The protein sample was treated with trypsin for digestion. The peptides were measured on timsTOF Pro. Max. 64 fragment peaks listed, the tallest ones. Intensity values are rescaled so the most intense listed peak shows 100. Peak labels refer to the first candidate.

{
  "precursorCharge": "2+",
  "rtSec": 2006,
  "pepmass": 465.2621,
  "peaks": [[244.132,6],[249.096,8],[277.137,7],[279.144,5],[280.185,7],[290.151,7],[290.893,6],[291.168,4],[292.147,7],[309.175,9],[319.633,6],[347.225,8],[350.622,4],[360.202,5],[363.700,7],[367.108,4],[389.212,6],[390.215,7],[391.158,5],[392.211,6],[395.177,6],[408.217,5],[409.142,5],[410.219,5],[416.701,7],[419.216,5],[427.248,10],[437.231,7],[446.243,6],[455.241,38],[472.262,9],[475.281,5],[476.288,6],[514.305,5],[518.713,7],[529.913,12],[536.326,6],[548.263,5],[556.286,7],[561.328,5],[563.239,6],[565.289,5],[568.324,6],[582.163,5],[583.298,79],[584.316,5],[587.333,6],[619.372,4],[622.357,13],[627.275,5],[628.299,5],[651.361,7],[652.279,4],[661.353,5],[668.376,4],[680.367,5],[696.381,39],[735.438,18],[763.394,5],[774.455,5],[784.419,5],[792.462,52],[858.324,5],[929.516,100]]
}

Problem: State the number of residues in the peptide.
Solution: It contains 8 residues.

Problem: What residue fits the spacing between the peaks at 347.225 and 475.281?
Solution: Observed difference: 128.056. Matching residue: glutamine (Q). Residue mass: 128.059.

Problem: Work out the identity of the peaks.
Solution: 347.225: y3+ +ISK, 475.281: y4+ +Q, 622.357: y5+ +F, 735.438: y6+ +I, 792.462: y7+ +G, 455.241: b4+, 583.298: b5+ +Q, 292.147: b5++, 696.381: b6+ +I, 392.211: b7++ +S, 774.455: y7-H2O+, 437.231: b4-H2O+, 565.289: b5-H2O+, 427.248: a4+, 929.516: precursor+

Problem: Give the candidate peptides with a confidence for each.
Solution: HGIFQISK - 99%

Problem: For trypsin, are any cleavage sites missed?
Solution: Zero missed sites.

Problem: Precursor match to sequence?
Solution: Theoretical m/z = 465.2638, thus error = -3.7 ppm.